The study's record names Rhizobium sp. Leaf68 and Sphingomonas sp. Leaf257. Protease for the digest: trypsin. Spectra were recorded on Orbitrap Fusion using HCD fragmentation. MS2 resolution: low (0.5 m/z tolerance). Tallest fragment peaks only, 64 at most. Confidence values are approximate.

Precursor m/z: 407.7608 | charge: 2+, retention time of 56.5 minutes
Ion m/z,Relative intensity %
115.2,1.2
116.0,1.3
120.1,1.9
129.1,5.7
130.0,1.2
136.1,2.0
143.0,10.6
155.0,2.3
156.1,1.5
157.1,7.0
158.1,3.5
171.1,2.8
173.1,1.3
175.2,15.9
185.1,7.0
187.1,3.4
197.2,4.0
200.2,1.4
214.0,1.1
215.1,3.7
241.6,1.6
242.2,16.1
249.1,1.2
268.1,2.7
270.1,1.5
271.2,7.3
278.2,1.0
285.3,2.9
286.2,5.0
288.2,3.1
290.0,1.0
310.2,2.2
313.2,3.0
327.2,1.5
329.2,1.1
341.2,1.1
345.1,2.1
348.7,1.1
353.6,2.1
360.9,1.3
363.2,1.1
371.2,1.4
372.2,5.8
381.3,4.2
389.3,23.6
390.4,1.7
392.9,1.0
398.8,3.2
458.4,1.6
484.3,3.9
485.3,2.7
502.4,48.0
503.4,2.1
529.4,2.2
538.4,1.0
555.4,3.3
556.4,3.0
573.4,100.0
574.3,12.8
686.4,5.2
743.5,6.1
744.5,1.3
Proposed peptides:
* AGIALTLR, 0.99
Mods: none | Chemical formula: C36H67N11O10 | Calculated mass: 813.5072 Da | Precursor error: -0.2 ppm | Share of listed intensity explained: 73% | Cleavages seen: 7 of 7 | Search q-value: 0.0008 | Residues the ladder does not order: none
Peak annotations: 129.1 b2+; 157.1 y1-H2O+; 175.2 y1+; 242.2 b3+; 271.2 y2-NH3+; 285.3 a4+; 288.2 y2+; 313.2 b4+; 389.3 y3+; 390.4 y3+ iso1; 398.8 parent-H2O++; 484.3 y4-H2O+; 502.4 y4+; 503.4 y4+ iso1; 555.4 y5-H2O+; 573.4 y5+; 574.3 y5+ iso1; 686.4 y6+; 743.5 y7+; 744.5 y7+ iso1